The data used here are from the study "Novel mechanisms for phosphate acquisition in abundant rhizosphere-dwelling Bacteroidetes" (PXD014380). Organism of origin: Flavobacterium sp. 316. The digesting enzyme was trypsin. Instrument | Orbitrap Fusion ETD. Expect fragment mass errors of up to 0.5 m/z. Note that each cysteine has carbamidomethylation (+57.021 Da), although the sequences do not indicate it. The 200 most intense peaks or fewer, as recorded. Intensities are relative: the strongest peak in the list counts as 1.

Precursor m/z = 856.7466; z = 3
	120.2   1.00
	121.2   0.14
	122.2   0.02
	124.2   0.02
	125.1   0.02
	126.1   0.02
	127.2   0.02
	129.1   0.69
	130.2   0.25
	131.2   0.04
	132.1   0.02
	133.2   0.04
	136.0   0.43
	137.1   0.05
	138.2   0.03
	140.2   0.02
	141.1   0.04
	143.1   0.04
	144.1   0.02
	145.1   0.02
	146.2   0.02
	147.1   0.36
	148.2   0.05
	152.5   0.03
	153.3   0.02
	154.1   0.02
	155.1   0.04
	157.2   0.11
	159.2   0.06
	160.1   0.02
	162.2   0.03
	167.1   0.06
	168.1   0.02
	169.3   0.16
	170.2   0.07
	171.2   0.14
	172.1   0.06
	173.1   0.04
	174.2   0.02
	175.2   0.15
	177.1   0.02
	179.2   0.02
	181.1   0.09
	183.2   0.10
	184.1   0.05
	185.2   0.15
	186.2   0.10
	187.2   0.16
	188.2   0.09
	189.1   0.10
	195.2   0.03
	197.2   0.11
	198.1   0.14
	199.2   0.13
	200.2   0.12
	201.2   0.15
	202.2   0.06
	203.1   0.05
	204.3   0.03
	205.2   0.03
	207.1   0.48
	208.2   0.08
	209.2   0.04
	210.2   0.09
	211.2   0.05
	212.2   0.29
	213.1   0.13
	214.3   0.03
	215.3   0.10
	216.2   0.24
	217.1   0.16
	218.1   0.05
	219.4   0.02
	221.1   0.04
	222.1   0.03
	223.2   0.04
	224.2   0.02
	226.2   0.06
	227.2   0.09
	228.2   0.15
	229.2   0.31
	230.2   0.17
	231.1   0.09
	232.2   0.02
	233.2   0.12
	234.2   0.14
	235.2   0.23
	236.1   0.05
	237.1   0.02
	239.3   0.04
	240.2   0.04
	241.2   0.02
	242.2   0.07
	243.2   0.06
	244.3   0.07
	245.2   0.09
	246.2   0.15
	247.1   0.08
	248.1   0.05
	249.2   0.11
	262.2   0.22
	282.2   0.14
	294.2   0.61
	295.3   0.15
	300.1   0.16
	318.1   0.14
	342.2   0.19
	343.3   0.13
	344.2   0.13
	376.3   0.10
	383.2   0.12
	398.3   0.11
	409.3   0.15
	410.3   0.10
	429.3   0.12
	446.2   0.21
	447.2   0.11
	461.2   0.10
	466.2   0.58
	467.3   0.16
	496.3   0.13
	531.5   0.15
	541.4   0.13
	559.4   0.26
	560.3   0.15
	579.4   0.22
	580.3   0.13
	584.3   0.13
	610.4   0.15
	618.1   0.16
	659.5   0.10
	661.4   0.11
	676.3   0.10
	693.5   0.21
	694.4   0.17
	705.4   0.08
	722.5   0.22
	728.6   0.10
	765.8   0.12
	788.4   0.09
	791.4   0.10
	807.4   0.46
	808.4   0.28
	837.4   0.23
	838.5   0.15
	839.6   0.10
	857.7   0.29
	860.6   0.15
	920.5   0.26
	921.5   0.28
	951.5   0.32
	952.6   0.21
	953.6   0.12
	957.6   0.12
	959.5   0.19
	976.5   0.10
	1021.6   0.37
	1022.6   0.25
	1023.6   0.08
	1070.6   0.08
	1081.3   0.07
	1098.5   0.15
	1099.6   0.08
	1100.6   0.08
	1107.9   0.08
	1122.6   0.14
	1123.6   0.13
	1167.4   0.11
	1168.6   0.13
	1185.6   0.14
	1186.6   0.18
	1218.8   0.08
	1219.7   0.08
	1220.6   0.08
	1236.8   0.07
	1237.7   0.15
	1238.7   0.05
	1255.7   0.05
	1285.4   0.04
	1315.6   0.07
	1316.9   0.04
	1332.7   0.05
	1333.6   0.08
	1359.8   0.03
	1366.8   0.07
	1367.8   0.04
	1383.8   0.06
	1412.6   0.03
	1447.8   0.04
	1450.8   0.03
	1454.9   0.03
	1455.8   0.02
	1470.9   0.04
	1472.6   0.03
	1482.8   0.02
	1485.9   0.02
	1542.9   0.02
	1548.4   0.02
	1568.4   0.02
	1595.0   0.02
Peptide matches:
1. KSTELYDNFSFNTTLNNIGDFK (confidence 99%)
Mods: none
Calculated monoisotopic mass: 2567.2180 Da
Mass error: -0.0 ppm
Bonds covered: 21 of 21
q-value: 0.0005
Measured neutral mass: 2567.218 Da
Residues the ladder does not order: none
Ions assigned: Imm-F at 120.2, y1-H2O at 129.1, Imm-Y at 136.0, y1 at 147.1, b3(2+) at 159.2, b2-H2O at 198.1, b2 at 216.2, y2 at 294.2, y3 at 409.3, b4 at 446.2, y4 at 466.2, y4 M+1 at 467.3, b5-H2O at 541.4, b5 at 559.4, y5 at 579.4, y6-NH3 at 676.3, y6 at 693.5, b6-NH3 at 705.4, b6 at 722.5, y7 at 807.4, y7 M+1 at 808.4, b7 at 837.4, b7 M+1 at 838.5, y8 at 920.5, b8 at 951.5, b8 M+1 at 952.6, y9 at 1021.6, y9 M+1 at 1022.6, b9 at 1098.5, b9 M+1 at 1099.6, y10 at 1122.6, b10 at 1185.6, y21(2+) at 1220.6, b11-NH3 at 1315.6, b11 at 1332.7, y12 at 1383.8